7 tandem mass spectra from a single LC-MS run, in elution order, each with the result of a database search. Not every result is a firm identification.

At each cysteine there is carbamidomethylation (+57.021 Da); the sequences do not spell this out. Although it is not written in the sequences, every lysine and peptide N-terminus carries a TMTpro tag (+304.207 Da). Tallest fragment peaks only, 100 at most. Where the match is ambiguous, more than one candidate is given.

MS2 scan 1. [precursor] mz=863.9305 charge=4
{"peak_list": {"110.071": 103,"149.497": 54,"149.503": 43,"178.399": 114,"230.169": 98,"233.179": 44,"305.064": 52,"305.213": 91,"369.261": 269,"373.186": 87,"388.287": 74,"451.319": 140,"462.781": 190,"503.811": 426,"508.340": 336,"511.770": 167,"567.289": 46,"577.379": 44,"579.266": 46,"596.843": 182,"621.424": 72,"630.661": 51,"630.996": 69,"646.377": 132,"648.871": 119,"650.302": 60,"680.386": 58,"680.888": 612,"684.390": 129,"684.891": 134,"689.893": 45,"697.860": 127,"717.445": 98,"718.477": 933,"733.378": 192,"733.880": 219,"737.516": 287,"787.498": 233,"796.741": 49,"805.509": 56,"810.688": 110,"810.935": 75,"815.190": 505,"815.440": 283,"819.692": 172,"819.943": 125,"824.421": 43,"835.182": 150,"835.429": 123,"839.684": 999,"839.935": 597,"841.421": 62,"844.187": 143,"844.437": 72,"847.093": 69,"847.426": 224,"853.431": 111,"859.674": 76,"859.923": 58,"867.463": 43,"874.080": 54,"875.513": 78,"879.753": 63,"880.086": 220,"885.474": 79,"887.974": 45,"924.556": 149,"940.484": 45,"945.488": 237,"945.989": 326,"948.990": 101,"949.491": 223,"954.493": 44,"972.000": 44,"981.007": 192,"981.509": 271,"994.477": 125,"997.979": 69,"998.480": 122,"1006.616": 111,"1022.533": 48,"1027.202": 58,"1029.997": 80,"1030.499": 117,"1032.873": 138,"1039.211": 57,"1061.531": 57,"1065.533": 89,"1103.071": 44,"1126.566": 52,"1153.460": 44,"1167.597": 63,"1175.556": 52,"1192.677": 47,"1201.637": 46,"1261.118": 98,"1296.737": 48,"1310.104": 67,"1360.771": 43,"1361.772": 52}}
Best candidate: KPGDGEVS(+79.97)PSTEDAPFQHS(+79.97)PLGK
P(correct): 0.99
Other possibilities: -
Cleavages seen: 13 of 22 | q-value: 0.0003 | Protein: Germinal-center associated nuclear protein (MCM3AP, O60318)
Peak assignments: y1 (451.319), y2 (508.340), y3 (621.424), y4 (718.477), y5 (885.474), y6 (1022.533), y6(2+) (511.770), y9(2+) (697.860), y10(2+) (733.378), y15(2+) (997.979), b1 (737.516), b1(2+) (369.261), b4 (1006.616), b4(2+) (503.811), b6 (1192.677), b6(2+) (596.843), b7(2+) (646.377), b13(2+) (994.477), b14(2+) (1029.997), y5-H3PO4 (787.498), y5-H2O (867.463), y6-H3PO4 (924.556), y6-H3PO4(2+) (462.781), y7-NH3(2+) (567.289), y9-H3PO4 (1296.737), y9-H3PO4(2+) (648.871), y10-H3PO4(2+) (684.390), y15-H3PO4(2+) (948.990), b8-H3PO4 (1360.771), b8-H3PO4(2+) (680.888), b12-H3PO4(2+) (887.974), b13-H3PO4(2+) (945.488), b14-H3PO4(2+) (981.007), b16-H3PO4(2+) (1103.071), precursor-NH3(4+) (859.674), int HS(+79.97) (305.064), int PFQ (373.186), imm(H) (110.071), intact tag (305.213), y10-H3PO4(2+) iso1 (684.891), y10(2+) iso1 (733.880), precursor-NH3(4+) iso1 (859.923), b13-H3PO4(2+) iso1 (945.989), y15-H3PO4(2+) iso1 (949.491), b14-H3PO4(2+) iso1 (981.509), y15(2+) iso1 (998.480), b14(2+) iso1 (1030.499), b8-H3PO4 iso1 (1361.772)

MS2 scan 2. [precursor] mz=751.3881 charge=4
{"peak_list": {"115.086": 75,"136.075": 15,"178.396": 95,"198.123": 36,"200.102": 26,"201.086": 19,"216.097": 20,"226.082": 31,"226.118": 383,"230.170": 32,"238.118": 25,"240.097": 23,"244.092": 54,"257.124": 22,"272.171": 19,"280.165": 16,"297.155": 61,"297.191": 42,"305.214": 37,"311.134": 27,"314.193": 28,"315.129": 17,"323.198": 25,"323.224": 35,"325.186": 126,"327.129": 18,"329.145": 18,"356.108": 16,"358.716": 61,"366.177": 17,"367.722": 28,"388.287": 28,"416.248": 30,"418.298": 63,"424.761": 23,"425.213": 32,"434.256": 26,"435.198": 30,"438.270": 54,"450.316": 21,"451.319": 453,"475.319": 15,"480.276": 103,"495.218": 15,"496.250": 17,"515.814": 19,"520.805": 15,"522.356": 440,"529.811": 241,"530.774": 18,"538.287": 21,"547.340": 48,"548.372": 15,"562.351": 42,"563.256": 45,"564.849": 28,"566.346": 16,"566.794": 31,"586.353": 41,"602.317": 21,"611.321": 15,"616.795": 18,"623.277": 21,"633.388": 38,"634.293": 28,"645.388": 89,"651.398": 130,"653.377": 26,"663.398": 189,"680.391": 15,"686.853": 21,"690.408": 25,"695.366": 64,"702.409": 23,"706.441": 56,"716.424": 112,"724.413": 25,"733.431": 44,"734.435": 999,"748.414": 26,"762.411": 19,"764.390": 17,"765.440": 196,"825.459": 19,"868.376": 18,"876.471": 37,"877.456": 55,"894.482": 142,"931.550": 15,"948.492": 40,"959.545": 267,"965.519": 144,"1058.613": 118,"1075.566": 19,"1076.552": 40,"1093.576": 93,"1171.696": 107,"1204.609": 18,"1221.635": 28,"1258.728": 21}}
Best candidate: LGSTAPQVLSTSS(+79.97)PAQQAENEAK
P(correct): 0.80
Other possibilities: LGSTAPQVLSTS(+79.97)SPAQQAENEAK, probability 0.15
The doubt is over which residue is modified.
Protein: NSFL1 cofactor p47 (NSFL1C, Q9UNZ2)
Peak assignments for the first candidate: y1 (451.319), y2 (522.356), y3 (651.398), y4 (765.440), y5 (894.482), y6 (965.519), y7 (1093.576), y8 (1221.635), y8(2+) (611.321), y10(2+) (695.366), b1 (418.298), b2 (475.319), b3 (562.351), b4 (663.398), b5 (734.435), b7 (959.545), b8 (1058.613), b9 (1171.696), b10 (1258.728), y3-H2O (633.388), y4-NH3 (748.414), y5-H2O (876.471), y5-NH3 (877.456), y6-NH3 (948.492), y7-H2O (1075.566), y7-NH3 (1076.552), y7-H2O(2+) (538.287), y8-NH3 (1204.609), y8-H2O(2+) (602.317), y10-NH3(2+) (686.853), b4-H2O (645.388), b5-H2O (716.424), a5 (706.441), a7 (931.550), int PQ-CO (198.123), int AQ (200.102), int AE (201.086), int EN-CO (216.097), int EN-H2O (226.082), int PQ (226.118), int EN (244.092), int QQ (257.124), int APQ (297.155), int QAE-H2O (311.134), int AEN (315.129), int PQV (325.186), int QAE (329.145), int PAQQ (425.213), int PQVL (438.270), int PAQQA (496.250), intact tag (305.214)

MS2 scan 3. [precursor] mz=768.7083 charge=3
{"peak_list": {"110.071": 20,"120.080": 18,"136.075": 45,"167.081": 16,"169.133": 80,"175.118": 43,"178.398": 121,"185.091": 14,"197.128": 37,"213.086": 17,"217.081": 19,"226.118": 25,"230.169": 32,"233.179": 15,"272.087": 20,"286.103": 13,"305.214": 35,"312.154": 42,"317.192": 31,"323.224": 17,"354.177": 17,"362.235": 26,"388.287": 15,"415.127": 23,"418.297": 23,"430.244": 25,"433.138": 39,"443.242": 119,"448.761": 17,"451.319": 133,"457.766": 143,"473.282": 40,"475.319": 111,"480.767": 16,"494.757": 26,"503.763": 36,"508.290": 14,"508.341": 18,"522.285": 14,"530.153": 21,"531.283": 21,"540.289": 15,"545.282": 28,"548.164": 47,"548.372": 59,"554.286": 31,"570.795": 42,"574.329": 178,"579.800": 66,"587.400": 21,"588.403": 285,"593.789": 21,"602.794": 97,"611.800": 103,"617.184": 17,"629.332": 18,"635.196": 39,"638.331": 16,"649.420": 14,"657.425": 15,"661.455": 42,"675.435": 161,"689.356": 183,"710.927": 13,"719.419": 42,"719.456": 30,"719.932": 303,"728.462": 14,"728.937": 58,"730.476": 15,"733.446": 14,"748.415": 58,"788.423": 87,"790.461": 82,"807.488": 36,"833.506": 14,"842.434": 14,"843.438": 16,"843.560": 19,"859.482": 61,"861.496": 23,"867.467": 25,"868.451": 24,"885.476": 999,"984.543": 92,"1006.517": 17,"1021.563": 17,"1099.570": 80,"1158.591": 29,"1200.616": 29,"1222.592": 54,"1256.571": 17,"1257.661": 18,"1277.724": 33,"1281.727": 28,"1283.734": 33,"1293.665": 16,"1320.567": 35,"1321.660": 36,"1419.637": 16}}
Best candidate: GLLSDS(+79.97)M(+15.99)TDVPVDTGVAAR
P(correct): 0.99
Other possibilities: -
Cleavages seen: 15 of 18 | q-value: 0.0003 | Protein: Tumor protein D54 (TPD52L2, O43399)
Peak assignments: y1 (175.118), y3 (317.192), y5 (473.282), y6 (574.329), y7 (689.356), y8 (788.423), y9 (885.476), y9(2+) (443.242), y10 (984.543), y11 (1099.570), y12 (1200.616), b1 (362.235), b2 (475.319), b3 (588.403), b4 (675.435), b5 (790.461), b9 (1320.567), b10 (1419.637), y9-H2O (867.467), y9-NH3 (868.451), b4-H2O (657.425), b6-H3PO4 (859.482), b7-H3PO4 (1006.517), b9-H3PO4 (1222.592), b9-CH4SO (1256.571), b10-H3PO4 (1321.660), int VP-CO (169.133), int VP (197.128), int TD (217.081), int DVP (312.154), intact tag (305.214)

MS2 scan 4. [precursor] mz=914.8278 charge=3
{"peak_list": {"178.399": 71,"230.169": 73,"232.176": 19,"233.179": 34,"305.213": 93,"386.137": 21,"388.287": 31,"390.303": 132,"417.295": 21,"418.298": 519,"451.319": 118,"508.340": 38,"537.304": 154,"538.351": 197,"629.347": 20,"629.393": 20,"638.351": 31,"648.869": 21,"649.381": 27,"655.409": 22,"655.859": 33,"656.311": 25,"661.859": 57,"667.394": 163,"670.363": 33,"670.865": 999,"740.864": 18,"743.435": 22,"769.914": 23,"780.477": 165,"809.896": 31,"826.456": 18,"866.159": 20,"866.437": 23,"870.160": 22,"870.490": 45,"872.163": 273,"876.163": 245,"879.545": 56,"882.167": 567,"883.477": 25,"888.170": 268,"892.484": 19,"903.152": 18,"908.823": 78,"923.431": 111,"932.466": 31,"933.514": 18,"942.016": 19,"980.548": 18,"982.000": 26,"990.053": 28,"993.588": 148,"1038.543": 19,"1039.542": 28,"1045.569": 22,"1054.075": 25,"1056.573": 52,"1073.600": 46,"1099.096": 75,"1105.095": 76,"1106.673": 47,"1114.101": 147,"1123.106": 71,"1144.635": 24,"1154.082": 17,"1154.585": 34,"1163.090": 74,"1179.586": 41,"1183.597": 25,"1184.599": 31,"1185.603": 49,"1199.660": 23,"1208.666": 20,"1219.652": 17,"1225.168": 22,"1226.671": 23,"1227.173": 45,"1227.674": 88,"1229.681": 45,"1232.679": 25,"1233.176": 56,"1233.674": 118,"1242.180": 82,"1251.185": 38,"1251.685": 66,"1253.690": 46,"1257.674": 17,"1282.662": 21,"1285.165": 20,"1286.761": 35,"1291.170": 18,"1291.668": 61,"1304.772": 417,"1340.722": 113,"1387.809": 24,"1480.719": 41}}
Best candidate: LPNNSSRPST(+79.97)PTINVLESK
P(correct): 0.98
Other possibilities: -
Cleavages seen: 13 of 18 | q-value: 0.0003 | Protein: Histone-lysine N-methyltransferase EZH2 (EZH2, Q15910)
Peak assignments: y1 (451.319), y2 (538.351), y3 (667.394), y4 (780.477), y5 (879.545), y6 (993.588), y7 (1106.673), y9 (1304.772), y18(2+) (1163.090), b1 (418.298), b3 (629.393), b4 (743.435), b7 (1073.600), b7(2+) (537.304), b9 (1257.674), b9(2+) (629.347), b14(2+) (932.466), b15(2+) (982.000), b16(2+) (1038.543), y3-H2O (649.381), y9-H2O (1286.761), y10-H3PO4 (1387.809), y18-H3PO4(2+) (1114.101), y18-H2O(2+) (1154.082), y18-NH3(2+) (1154.585), b7-NH3 (1056.573), b10-H3PO4 (1340.722), b10-H3PO4(2+) (670.865), b12-H3PO4(2+) (769.914), b12-H2O(2+) (809.896), b13-H3PO4(2+) (826.456), b13-H2O(2+) (866.437), b14-H3PO4(2+) (883.477), b17-H3PO4(2+) (1054.075), a1 (390.303), precursor-H3PO4(3+) (882.167), precursor-H2O(3+) (908.823), int PNNSSR (656.311), intact tag (305.213)

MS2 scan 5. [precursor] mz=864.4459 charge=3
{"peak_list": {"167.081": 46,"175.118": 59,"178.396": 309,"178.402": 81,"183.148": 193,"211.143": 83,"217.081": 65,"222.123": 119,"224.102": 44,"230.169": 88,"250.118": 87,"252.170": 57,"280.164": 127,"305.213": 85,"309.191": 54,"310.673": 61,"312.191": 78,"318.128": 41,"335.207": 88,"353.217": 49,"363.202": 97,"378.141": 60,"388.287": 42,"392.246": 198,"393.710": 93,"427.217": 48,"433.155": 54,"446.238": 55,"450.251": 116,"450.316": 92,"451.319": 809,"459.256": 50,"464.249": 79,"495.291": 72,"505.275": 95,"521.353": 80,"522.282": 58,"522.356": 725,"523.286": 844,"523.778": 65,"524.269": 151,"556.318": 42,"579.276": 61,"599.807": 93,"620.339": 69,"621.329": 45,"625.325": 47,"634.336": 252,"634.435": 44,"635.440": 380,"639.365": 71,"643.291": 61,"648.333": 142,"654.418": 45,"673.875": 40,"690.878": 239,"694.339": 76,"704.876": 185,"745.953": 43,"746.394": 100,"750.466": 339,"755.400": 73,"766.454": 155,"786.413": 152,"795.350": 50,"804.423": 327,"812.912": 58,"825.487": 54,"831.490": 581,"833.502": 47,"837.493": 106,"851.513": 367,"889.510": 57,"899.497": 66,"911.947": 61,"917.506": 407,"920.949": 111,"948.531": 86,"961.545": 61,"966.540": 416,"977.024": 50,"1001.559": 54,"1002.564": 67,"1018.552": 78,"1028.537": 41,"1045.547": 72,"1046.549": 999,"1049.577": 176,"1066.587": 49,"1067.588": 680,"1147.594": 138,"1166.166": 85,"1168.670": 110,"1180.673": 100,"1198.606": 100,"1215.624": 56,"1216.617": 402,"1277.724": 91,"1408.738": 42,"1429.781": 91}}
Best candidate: SMPPSLETS(+79.97)PITDTDLAK
P(correct): 0.99
Other possibilities: -
Cleavages seen: 16 of 17 | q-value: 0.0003 | Protein: E3 ubiquitin-protein ligase MYCBP2 (MYCBP2, O75592)
Peak assignments: y1 (451.319), y2 (522.356), y3 (635.440), y4 (750.466), y5 (851.513), y6 (966.540), y7 (1067.588), y8 (1180.673), y9 (1277.724), y9(2+) (639.365), b1 (392.246), b2 (523.286), b3 (620.339), b5 (804.423), b6 (917.506), b7 (1046.549), b8 (1147.594), y5-H2O (833.502), y6-H2O (948.531), y7-H2O (1049.577), y10-H3PO4(2+) (673.875), b2-H2O (505.275), b5-H2O (786.413), b6-H2O (899.497), b7-H2O (1028.537), b9-H3PO4 (1216.617), a2 (495.291), a6 (889.510), a7 (1018.552), int PI-CO (183.148), int PI (211.143), int TD (217.081), int PIT (312.191), int TDT (318.128), int S(+79.97)PI (378.141), int PSLE (427.217), int TDTD (433.155), int PPSLE (524.269), int PITDTD (643.291), intact tag (305.213)

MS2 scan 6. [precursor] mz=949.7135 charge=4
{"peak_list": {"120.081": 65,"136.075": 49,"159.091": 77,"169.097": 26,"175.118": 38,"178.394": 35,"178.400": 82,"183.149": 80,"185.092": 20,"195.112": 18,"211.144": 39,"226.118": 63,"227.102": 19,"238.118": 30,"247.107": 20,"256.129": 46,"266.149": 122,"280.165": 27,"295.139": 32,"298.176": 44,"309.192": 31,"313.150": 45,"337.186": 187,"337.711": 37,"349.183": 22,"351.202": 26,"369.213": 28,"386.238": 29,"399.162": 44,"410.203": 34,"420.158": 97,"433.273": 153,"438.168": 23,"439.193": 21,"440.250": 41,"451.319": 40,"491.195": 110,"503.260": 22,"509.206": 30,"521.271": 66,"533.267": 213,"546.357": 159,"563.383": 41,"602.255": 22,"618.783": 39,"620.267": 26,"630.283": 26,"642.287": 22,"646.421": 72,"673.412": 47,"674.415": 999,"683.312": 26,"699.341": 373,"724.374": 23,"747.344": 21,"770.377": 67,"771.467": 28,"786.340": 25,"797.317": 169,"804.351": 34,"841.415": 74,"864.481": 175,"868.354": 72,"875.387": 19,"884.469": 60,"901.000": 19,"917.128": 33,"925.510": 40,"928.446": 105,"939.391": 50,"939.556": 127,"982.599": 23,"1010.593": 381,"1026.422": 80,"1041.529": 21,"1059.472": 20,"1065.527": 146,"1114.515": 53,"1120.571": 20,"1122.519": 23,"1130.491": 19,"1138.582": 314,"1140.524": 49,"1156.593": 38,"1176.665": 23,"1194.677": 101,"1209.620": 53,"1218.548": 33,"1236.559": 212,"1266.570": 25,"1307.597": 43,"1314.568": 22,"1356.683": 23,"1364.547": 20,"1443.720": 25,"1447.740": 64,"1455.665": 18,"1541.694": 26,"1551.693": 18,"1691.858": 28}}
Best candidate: QLQPPAAPSPQSYGSPASWSFAPLSAAPS(+79.97)PSSSR
P(correct): 0.99
Other possibilities: -
Cleavages seen: 17 of 33 | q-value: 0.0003 | Protein: Lysine-specific demethylase RSBN1L (RSBN1L, Q6PCB5)
Peak assignments: y1 (175.118), y3 (349.183), y5 (533.267), y7 (797.317), y7(2+) (399.162), y8 (868.354), y9 (939.391), y10 (1026.422), y12 (1236.559), y12(2+) (618.783), y13 (1307.597), y15 (1541.694), b1 (433.273), b2 (546.357), b3 (674.415), b4 (771.467), b6 (939.556), b7 (1010.593), b9 (1194.677), y7-H3PO4 (699.341), y8-H3PO4 (770.377), y9-H3PO4 (841.415), y10-H3PO4 (928.446), y11-H3PO4 (1041.529), y11-H3PO4(2+) (521.271), y12-H3PO4 (1138.582), y12-H2O (1218.548), y13-H3PO4 (1209.620), y14-H3PO4 (1356.683), y15-H3PO4 (1443.720), y29-H2O(2+) (1455.665), b9-H2O (1176.665), a3 (646.421), a7 (982.599), int PA (169.097), int PL-CO (183.149), int PS (185.092), int PP (195.112), int PL (211.144), int QP (226.118), int APS-H2O (238.118), int APS (256.129), int PPA (266.149), int PLS-H2O (280.165), int SPQ-H2O (295.139), int PLS (298.176), int SPQ (313.150), int PPAA (337.186), int APLS (369.213), int PSPQ (410.203), int PLSAA (440.250), int PQSYGS (620.267), imm(F) (120.081), imm(Y) (136.075), imm(W) (159.091)

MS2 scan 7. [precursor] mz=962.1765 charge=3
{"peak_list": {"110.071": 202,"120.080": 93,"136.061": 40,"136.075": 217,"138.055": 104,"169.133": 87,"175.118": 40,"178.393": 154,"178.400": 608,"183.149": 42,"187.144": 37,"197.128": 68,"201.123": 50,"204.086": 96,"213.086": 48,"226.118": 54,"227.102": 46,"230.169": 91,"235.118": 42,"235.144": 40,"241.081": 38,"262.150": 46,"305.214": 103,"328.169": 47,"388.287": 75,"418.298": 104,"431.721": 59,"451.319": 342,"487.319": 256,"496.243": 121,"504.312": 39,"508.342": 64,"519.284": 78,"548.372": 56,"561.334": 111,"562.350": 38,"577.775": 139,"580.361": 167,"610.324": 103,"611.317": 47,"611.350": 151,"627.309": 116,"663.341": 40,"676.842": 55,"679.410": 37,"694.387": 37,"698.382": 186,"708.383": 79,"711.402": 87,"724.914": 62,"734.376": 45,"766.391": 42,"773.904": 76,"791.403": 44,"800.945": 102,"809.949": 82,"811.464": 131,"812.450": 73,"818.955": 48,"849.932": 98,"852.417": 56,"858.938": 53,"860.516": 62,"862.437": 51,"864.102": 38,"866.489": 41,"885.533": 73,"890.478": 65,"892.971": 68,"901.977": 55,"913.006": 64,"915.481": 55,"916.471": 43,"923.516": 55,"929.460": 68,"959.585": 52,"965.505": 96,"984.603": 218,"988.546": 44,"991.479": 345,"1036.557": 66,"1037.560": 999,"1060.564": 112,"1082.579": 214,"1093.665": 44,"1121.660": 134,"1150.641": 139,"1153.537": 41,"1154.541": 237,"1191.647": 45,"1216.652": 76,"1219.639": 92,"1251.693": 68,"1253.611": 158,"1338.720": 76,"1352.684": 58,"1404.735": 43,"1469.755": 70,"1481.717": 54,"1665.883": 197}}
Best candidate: LS(+79.97)PTSLVHPVMSTLPELSCK
P(correct): 0.95
Other possibilities: -
Cleavages seen: 12 of 19 | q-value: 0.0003 | Protein: LIM domain-containing protein 1 (LIMD1, Q9UGP4)
Peak assignments: y1 (451.319), y2 (611.350), y3 (698.382), y4 (811.464), y6 (1037.560), y6(2+) (519.284), y7 (1150.641), y8 (1251.693), y9 (1338.720), y10 (1469.755), y12 (1665.883), y13(2+) (901.977), b1 (418.298), b7 (1082.579), b8 (1219.639), b8(2+) (610.324), b10(2+) (708.383), b11(2+) (773.904), y13-H2O(2+) (892.971), b2-H3PO4 (487.319), b5-H2O (852.417), b6-H3PO4 (885.533), b6-H2O (965.505), b7-H3PO4 (984.603), b8-H3PO4 (1121.660), b8-H3PO4(2+) (561.334), b11-H3PO4(2+) (724.914), b13-H3PO4(2+) (818.955), b13-H2O(2+) (858.938), b14-H2O(2+) (915.481), b16-H3PO4(2+) (988.546), a8 (1191.647), int PV-CO (169.133), int PV (197.128), int SL (201.123), int PE (227.102), int HP (235.118), int PVM (328.169), imm(H) (110.071), intact tag (305.214)

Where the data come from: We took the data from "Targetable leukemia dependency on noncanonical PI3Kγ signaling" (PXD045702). Sample organism: Homo sapiens. The digestion used trypsin. Which instrument and fragmentation? Orbitrap Fusion Lumos and HCD.